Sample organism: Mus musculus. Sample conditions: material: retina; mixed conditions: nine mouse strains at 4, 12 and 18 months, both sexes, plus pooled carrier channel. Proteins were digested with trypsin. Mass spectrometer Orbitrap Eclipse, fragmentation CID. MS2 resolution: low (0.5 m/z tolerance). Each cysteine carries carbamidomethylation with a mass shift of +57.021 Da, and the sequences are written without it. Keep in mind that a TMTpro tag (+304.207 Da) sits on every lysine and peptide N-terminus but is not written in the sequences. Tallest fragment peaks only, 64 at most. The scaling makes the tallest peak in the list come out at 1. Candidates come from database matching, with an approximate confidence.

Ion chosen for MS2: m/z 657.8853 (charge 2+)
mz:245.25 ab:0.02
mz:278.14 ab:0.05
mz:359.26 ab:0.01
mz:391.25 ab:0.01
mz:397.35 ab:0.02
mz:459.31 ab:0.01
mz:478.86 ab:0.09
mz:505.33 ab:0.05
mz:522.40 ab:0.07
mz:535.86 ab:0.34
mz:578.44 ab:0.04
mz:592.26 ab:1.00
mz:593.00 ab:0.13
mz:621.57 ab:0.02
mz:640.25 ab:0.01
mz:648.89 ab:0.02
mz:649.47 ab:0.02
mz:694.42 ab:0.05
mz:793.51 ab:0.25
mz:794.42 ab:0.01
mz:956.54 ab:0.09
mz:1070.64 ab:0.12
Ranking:
* FEIVYNLL: very strong, 99%
Intensity explained: 29%
Species: Mus musculus
Observed mass: 1313.756 Da
Peptide ends: one end was not made by the enzyme
Fragment matches: {"y(2)": 245.25, "y(3)": 359.26, "y(4)": 522.40, "b(3)": 694.42, "b(4)": 793.51, "b(5)": 956.54, "b(6)": 1070.64, "y(4)-NH3": 505.33, "precursor-H2O++": 648.89, "b(4) isotope": 794.42}